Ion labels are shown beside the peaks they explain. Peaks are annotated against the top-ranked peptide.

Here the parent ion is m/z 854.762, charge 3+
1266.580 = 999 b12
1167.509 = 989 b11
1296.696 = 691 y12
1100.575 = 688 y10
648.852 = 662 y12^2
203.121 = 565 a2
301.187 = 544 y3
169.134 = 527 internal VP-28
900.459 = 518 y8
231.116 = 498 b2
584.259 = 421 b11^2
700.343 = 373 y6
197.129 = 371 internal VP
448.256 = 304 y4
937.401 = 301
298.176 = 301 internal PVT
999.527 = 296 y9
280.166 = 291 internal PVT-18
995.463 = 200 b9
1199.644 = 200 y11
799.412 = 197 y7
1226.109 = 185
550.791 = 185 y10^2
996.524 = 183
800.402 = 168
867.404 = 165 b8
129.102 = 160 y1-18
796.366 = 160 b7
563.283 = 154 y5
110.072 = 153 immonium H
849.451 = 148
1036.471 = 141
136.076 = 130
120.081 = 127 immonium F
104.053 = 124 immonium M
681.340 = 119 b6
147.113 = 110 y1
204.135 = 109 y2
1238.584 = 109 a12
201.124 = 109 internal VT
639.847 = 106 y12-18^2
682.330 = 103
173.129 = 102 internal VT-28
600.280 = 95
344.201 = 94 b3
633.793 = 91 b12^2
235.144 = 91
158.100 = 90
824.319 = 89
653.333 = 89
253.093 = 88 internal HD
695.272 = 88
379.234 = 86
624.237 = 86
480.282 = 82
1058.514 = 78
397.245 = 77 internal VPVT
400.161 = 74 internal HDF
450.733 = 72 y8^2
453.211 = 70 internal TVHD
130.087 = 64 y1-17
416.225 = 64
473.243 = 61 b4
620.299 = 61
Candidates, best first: {"MVLEAHDAQGDVPVTVTVHDFPGK": "firm, 99%"}
Modifications: none
Formula: C113H176N30O36S
Monoisotopic mass: 2561.2584 Da
Share of listed intensity explained: 84%
Taxon: Homo sapiens
Observed mass: 2561.264 Da

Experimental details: The sample was sourced from Homo sapiens. Experimental condition: material: blood plasma. Fragmentation = HCD.